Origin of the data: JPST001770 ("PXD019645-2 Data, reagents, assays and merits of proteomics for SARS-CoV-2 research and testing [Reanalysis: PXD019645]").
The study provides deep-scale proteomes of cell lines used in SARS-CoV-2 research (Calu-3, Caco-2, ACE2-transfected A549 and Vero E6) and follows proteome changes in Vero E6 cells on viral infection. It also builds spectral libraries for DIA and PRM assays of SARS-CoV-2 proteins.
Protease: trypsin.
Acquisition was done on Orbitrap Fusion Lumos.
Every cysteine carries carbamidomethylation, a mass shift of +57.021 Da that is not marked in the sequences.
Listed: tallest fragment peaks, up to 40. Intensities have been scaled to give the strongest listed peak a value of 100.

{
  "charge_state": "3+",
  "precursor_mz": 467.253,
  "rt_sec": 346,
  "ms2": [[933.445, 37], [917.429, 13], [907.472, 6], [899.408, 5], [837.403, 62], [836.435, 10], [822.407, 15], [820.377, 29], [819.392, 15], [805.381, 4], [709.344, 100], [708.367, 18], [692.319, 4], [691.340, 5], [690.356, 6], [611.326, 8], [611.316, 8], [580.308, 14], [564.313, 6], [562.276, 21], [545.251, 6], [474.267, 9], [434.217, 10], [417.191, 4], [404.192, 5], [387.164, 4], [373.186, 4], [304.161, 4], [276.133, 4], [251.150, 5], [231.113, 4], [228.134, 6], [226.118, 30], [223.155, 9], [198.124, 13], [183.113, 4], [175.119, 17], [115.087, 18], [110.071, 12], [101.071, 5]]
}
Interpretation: HILEAPQHGLER, 99%
Molecular formula: C61H98N20O18; Matched intensity: 16%; Backbone bonds with an ion: 7 of 11; Observed mass: 1398.737 Da
Assigned peaks: 101.071 Imm-Q | 110.071 Imm-H | 175.119 y1 | 223.155 a2 | 251.150 b2 | 304.161 y2 | 474.267 y4 | 564.313 b5 | 611.326 y5 | 836.435 y7 | 907.472 y8